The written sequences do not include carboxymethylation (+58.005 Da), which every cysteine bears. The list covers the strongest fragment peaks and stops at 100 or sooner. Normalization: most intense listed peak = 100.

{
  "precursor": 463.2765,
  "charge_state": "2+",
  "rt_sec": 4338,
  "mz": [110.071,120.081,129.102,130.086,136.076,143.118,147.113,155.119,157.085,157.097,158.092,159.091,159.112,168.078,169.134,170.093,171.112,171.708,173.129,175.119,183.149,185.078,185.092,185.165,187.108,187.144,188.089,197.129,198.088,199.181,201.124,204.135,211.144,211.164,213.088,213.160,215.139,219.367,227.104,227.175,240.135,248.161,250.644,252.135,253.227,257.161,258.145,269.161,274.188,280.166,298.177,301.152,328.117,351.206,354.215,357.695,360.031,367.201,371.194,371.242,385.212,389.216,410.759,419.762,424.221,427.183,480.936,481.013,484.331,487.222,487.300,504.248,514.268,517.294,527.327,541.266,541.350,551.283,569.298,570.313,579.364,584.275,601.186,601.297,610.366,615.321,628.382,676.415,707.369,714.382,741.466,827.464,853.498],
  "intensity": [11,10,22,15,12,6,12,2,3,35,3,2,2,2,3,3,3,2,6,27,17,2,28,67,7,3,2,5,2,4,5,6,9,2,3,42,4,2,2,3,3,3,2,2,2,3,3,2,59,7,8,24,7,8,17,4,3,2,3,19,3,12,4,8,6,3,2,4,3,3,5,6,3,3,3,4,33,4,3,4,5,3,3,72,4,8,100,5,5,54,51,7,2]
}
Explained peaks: 175.119 -> y1 +R, 274.188 -> y2 +V, 371.242 -> y3 +P, 484.331 -> y4 +I, 541.350 -> y5 +G, 628.382 -> y6 +S, 741.466 -> y7 +L, 419.762 -> y8(2+) +P, 185.092 -> b2 +SP, 298.177 -> b3 +L, 385.212 -> b4 +S, 158.092 -> y1-NH3, 257.161 -> y2-NH3, 354.215 -> y3-NH3, 610.366 -> y6-H2O, 410.759 -> y8-H2O(2+), 280.166 -> b3-H2O, 367.201 -> b4-H2O, 424.221 -> b5-H2O, 157.097 -> a2, 143.118 -> int. GI-CO, 169.134 -> int. PV-CO, 171.112 -> int. GI, 173.129 -> int. LS-CO, 183.149 -> int. PL-CO, 197.129 -> int. PV, 201.124 -> int. LS, 211.144 -> int. PL, 240.135 -> int. LSG-H2O, 258.145 -> int. LSG
What it could be: {"SPLSGIPVR": "99%"}
Mods: none
Cleavages seen: 8 of 8
Species: Homo sapiens
Another precursor seems to contribute: VILPDDVR, charge 2, m/z 463.77; its peaks: 213.160 -> b2, 389.216 -> y3, 504.248 -> y4, 601.297 -> y5, 714.382 -> y6, 827.464 -> y7

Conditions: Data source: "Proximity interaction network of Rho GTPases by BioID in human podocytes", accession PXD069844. Biological source: Homo sapiens. Sample details: material: immortalized podocytes, streptavidin pulldown; treatment: BioID bait Cdc42; genotype: wild type. Protease: trypsin. Instrument: Orbitrap Fusion.